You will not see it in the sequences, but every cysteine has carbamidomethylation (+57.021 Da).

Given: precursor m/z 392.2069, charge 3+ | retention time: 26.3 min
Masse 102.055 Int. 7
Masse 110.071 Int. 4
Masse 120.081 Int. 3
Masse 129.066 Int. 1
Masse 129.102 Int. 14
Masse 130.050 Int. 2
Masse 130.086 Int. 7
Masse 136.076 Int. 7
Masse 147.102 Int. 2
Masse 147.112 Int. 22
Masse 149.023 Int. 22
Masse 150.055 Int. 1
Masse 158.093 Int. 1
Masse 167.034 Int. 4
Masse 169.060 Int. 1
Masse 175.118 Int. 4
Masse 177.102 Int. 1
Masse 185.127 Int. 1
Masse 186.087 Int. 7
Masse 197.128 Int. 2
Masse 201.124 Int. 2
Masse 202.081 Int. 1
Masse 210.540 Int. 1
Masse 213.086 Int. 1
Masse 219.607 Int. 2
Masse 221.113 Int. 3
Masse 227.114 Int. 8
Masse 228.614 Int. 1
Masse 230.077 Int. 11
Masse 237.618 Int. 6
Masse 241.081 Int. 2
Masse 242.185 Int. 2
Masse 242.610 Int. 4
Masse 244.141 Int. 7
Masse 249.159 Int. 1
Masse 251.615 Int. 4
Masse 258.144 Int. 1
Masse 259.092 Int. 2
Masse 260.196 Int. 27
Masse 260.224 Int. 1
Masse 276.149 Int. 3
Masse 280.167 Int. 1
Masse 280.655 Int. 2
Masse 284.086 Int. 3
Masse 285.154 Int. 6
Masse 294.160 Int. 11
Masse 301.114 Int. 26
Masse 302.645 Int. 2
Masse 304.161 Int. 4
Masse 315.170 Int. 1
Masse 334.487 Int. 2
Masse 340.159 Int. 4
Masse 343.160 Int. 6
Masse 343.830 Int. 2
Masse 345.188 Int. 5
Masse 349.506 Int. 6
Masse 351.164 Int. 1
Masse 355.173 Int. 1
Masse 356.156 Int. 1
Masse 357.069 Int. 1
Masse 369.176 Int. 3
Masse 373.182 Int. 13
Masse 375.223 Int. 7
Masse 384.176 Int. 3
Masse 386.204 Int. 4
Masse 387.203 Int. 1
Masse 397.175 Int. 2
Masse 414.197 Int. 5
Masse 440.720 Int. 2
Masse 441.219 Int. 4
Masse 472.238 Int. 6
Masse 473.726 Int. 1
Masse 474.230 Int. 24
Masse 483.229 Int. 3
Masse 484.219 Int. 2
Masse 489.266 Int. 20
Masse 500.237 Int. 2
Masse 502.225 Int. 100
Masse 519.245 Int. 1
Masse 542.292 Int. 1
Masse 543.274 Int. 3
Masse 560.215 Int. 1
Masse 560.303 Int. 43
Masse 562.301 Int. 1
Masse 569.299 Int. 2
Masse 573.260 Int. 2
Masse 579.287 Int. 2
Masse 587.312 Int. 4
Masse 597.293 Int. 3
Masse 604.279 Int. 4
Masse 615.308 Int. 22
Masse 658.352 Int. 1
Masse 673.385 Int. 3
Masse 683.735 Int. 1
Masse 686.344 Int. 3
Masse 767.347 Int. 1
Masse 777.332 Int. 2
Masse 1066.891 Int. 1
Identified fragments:
y(1): 147.112
y(2): 260.196
y(3): 375.223
y(4): 489.266
y(5): 560.303
y(5)^2: 280.655
y(6): 673.385
b(2): 244.141
b(3): 373.182
b(4): 502.225
b(4)^2: 251.615
b(5): 615.308
b(6): 686.344
y(1)-H2O: 129.102
y(1)-NH3: 130.086
y(2)-H2O: 242.185
y(4)-NH3: 472.238
y(5)-H2O: 542.292
y(5)-NH3: 543.274
b(2)-NH3: 227.114
b(3)-H2O: 355.173
b(3)-NH3: 356.156
b(4)-H2O: 484.219
b(4)-H2O^2: 242.610
b(5)-H2O: 597.293
a(3): 345.188
a(4): 474.230
a(5): 587.312
a(6): 658.352
precursor-H2O^3: 386.204
int. AN-CO: 158.093
int. IA: 185.127
int. AN: 186.087
int. ND-CO: 202.081
int. ND: 230.077
int. EE-H2O: 241.081
int. EE: 259.092
int. AND: 301.114
int. NDI: 343.160
int. IAND: 414.197
immonium E: 102.055
Match: SREEIANDIK [confident, 99%]
PTMs: none
Chemical formula: C48H83N15O19
Precursor error: -0.1 ppm
Intensity explained: 73%
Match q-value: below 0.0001
Protein's organism: Marchantia polymorpha

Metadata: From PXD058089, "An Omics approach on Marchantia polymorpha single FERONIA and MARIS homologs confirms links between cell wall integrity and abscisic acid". The material is from Marchantia polymorpha. Sample details: run type: fraction series; material: thallus with rhizoids; pooled conditions: Tak-1, Tak-2, Mpfer-1, Mpmri-1; extract: strong cation exchange fractionation; fraction: SCX fraction 8. Cleaved with trypsin. For these measurements the instrument was Q Exactive Plus and fragmentation was done by HCD.